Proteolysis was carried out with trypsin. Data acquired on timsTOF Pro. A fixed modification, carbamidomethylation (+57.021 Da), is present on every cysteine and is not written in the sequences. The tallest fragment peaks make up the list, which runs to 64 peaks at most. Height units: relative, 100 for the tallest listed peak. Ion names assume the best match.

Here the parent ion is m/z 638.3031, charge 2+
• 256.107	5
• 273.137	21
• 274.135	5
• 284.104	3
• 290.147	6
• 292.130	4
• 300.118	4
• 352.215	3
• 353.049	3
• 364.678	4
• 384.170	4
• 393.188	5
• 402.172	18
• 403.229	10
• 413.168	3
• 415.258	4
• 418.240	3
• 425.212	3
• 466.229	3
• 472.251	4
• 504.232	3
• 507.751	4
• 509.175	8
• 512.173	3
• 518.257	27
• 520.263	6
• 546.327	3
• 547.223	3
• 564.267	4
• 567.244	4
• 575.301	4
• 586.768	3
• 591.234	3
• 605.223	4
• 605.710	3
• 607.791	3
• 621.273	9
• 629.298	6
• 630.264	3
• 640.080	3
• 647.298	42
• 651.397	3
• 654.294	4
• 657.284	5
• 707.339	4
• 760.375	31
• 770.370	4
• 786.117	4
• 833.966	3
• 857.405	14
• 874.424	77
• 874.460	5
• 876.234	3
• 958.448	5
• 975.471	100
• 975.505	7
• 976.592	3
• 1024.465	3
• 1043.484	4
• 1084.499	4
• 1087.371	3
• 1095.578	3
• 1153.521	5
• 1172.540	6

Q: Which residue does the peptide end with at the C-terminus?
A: R, that is, arginine.

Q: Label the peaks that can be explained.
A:
y2 290.147
y3 403.229
y4 518.257
y5 647.298
y6 760.375
y7 874.424
y8 975.471
b3 402.172
b5 629.298
y5-NH3 630.264
y7-NH3 857.405
y8-NH3 958.448
b2-NH3 284.104
b3-H2O 384.170
a2 273.137

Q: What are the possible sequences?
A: NWTNIEDIDR [99%]

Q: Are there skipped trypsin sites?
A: Zero missed sites.

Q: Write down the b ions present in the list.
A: b3 and b5.

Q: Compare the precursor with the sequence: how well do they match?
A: The expected m/z is 638.3018, making the error +2.0 ppm.